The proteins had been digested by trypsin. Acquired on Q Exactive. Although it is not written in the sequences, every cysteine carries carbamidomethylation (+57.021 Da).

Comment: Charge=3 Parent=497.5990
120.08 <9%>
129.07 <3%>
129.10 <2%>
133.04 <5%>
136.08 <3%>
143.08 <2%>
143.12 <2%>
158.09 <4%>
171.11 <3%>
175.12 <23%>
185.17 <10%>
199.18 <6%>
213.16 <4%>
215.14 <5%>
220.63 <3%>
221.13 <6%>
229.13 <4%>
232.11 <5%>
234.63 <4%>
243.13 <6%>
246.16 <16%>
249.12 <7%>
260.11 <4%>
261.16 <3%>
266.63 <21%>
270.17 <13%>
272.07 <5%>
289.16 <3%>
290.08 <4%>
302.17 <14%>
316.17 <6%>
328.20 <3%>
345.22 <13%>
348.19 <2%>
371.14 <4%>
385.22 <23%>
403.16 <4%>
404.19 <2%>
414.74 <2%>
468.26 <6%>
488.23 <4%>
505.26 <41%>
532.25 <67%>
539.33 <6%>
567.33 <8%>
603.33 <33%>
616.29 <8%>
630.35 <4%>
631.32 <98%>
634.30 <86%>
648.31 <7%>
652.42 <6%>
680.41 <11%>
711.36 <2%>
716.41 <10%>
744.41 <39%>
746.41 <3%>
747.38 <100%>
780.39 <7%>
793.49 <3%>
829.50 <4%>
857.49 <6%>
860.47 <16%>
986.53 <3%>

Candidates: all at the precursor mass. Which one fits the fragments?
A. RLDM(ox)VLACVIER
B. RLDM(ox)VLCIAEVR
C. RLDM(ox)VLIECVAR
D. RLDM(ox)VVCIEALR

C fits best.

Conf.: near certain, 99%
Peak identities:
133.04,imm. C(cam)
143.12,int. VA-CO
158.09,y1-NH3+
171.11,int. VA
175.12,y1+
185.17,int. VL-CO
213.16,int. VL
215.14,int. IE-CO
229.13,y2-NH3+
232.11,int. CV-CO
243.13,int. IE
246.16,y2+
260.11,int. CV
266.63,b4++
272.07,int. EC-H2O
290.08,int. EC
316.17,b5++
328.20,y3-NH3+
345.22,y3+
385.22,b3+
403.16,int. IEC
468.26,b4-CH4SO+
488.23,y4-NH3+
505.26,y4+
532.25,b4+
603.33,a5+
616.29,y5-H2O+
631.32,b5+
634.30,y5+
680.41,b6-CH4SO+
716.41,a6+
744.41,b6+
747.38,y6+
793.49,b7-CH4SO+
829.50,a7+
857.49,b7+
860.47,y7+
986.53,b8+